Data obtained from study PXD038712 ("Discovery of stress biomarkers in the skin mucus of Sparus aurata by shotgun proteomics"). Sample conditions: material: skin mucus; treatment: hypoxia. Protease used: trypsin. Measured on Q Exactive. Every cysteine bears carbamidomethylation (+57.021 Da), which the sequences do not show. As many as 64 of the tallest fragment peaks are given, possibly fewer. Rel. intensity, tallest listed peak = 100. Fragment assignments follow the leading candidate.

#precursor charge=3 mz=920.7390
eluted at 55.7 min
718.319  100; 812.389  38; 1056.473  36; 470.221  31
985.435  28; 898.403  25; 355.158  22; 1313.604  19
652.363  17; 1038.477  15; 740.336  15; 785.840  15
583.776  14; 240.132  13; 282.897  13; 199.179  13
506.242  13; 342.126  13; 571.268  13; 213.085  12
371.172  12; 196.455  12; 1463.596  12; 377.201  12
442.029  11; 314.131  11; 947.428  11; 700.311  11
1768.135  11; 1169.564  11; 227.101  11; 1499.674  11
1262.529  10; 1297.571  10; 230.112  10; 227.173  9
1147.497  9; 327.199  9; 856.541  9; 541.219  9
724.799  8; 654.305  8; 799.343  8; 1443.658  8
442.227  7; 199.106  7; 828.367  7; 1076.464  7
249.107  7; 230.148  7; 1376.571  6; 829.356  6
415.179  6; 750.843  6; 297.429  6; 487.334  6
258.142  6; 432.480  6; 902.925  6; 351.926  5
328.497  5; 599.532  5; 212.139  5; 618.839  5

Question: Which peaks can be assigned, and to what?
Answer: y2 +TE (249.11); y3 +K (377.20); y4 +E (506.24); y6 +PD (718.32); y8 +TQ (947.43); y9 +E (1076.46); y10 +A (1147.50); y11 +D (1262.53); y12 +N (1376.57); y13 +S (1463.60); b2 +DP (213.09); b3 +T (314.13); b4 +K (442.23); b6 +PI (652.36); b7 +C (812.39); b9 +PE (1038.48); b10^2 +Q (583.78); b11 +M (1297.57); y6-H2O (700.31); y7-H2O (828.37); y7-NH3 (829.36); y7-NH3^2 (415.18); internal PT (199.11); internal TK-H2O (212.14); internal PE (227.10); internal TQ (230.11); internal TK (230.15); internal EK-H2O (240.13); internal EK (258.14); internal PTK (327.20); internal PDE (342.13); internal PEQ (355.16); internal PIC (371.17); internal PDEK (470.22); internal PDEKT (571.27)

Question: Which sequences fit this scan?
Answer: {"DPTKPICPEQMSNDAETQPDEKTE": 0.99}

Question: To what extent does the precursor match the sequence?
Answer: Taking 920.7373 as the calculated m/z, the error equals +1.8 ppm.

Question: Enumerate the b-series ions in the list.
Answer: b2, b3, b4, b6, b7, b9, b10 and b11.

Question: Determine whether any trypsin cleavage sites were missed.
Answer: missed=1; after K22.